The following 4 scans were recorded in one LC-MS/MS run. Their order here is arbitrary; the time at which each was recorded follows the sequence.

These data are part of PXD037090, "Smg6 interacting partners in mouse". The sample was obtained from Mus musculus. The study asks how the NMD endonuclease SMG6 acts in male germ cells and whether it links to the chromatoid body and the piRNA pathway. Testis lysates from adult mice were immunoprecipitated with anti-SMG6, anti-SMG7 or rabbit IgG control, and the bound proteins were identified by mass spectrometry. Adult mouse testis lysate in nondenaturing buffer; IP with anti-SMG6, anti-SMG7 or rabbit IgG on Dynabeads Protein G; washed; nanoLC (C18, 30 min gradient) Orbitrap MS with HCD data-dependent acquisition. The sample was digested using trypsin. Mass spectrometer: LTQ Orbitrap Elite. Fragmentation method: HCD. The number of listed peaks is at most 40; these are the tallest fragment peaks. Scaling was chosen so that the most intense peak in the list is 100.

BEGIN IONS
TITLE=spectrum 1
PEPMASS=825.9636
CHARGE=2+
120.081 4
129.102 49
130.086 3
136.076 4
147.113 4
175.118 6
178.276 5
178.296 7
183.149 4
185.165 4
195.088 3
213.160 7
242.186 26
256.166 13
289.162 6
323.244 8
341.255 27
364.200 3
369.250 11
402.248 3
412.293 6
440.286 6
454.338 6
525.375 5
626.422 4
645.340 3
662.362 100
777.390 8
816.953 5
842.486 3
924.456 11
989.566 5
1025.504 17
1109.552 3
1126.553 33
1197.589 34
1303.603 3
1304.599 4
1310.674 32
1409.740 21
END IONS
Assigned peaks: 120.081 imm(F); 136.076 imm(Y); 175.118 y1; 185.165 int(VL-CO); 213.160 int(VL); 242.186 b2; 289.162 y3; 323.244 b3-H2O; 341.255 b3; 402.248 y4; 412.293 int(KVLA); 454.338 b4; 525.375 b5; 626.422 b6; 645.340 y6-NH3; 662.362 y6; 777.390 y7; 816.953 parent-H2O^2; 924.456 y8; 989.566 b9; 1025.504 y9; 1126.553 y10; 1197.589 y11; 1310.674 y12; 1409.740 y13
Rank 1: LKVLATTFDPYLGGR
Reliability: almost certain, 99%
tR = 22.8 min

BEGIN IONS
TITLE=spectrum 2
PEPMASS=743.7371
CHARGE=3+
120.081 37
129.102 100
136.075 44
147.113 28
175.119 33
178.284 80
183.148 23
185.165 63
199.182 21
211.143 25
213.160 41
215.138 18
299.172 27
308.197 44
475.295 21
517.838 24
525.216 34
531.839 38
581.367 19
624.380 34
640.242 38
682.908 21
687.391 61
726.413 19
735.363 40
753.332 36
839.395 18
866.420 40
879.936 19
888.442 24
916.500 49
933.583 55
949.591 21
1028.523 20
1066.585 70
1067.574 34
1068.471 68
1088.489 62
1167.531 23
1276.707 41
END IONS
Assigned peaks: 129.102 y1-H2O; 147.113 y1; 185.165 a2; 213.160 b2; 475.295 b8^2; 525.216 y4; 531.839 b9^2; 581.367 b10^2; 640.242 y5; 753.332 y6; 866.420 y7; 879.936 y15-NH3^2; 888.442 y15^2; 949.591 b8; 1068.471 y9; 1167.531 y10
Rank 1: VLLKHTKEIVSDLIDSC[Carbamidomethyl]MK
Reliability: almost certain, 99%
tR = 22.2 min

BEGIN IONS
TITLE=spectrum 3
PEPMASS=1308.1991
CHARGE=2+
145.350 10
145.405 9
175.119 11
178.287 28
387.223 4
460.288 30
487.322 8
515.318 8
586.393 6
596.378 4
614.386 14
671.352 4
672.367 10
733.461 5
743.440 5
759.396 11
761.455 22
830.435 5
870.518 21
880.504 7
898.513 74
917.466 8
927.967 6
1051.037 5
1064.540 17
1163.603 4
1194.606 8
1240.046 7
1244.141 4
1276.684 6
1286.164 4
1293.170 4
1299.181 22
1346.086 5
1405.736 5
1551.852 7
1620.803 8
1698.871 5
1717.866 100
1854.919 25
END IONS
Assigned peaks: 175.119 y1; 387.223 int(VTSV); 460.288 y4; 487.322 a5; 515.318 b5; 586.393 a6; 596.378 b6-H2O; 614.386 b6; 672.367 y6; 733.461 a7; 743.440 b7-H2O; 759.396 y7; 761.455 b7; 830.435 y8; 870.518 a8; 880.504 b8-H2O; 898.513 b8; 917.466 y9; 927.967 y17^2; 1051.037 y19^2; 1064.540 y10; 1163.603 y11; 1194.606 y22^2; 1244.141 y23^2; 1276.684 y12; 1299.181 parent-H2O^2; 1405.736 y13; 1551.852 b14; 1620.803 y15; 1717.866 y16; 1854.919 y17
Rank 1: KVTSVVFHPSQELVFSASPDATIR
Reliability: almost certain, 99%
tR = 21.8 min

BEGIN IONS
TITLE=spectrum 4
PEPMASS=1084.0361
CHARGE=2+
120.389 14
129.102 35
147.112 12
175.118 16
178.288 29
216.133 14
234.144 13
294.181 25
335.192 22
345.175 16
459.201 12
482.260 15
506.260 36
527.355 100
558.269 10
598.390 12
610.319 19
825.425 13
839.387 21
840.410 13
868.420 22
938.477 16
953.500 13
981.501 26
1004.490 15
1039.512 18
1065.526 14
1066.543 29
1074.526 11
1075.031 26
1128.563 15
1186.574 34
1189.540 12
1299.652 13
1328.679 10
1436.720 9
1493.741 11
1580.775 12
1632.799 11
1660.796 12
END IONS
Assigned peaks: 129.102 y1-H2O; 147.112 y1; 216.133 b2; 234.144 y2; 335.192 y3; 345.175 b3; 482.260 y4; 610.319 y5; 839.387 y7; 868.420 b8; 953.500 a9; 981.501 b9; 1039.512 y9; 1075.031 parent-H2O^2; 1128.563 b10; 1186.574 y10; 1299.652 y11; 1328.679 b12; 1436.720 y12; 1493.741 y13; 1580.775 y14
Rank 1: SKEIESGHIFTVNDQFTSK
Reliability: almost certain, 99%
tR = 16.5 min